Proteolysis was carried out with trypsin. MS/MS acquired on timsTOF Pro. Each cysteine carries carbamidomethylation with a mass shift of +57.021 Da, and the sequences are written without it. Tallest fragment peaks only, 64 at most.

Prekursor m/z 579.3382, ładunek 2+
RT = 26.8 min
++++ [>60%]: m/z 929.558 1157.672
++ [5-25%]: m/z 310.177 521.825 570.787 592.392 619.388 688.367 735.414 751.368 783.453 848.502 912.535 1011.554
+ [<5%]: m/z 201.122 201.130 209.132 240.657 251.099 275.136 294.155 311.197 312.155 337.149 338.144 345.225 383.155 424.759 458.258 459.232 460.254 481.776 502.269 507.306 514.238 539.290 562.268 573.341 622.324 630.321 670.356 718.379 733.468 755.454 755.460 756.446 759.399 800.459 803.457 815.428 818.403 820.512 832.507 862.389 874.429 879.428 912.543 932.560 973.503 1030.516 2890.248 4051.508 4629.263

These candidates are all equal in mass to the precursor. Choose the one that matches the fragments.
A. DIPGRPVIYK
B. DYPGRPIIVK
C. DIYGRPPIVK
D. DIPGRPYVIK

Candidate A.

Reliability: 99%
Peaks accounted for: 201.122 a2; 310.177 y2; 424.759 b8^2+; 507.306 int. PGRPV; 521.825 y9^2+; 539.290 b5; 619.388 y5; 718.379 b7-17; 735.414 b7; 832.507 y7; 848.502 b8; 912.535 y8-17; 929.558 y8; 1011.554 b9; 1157.672 precursor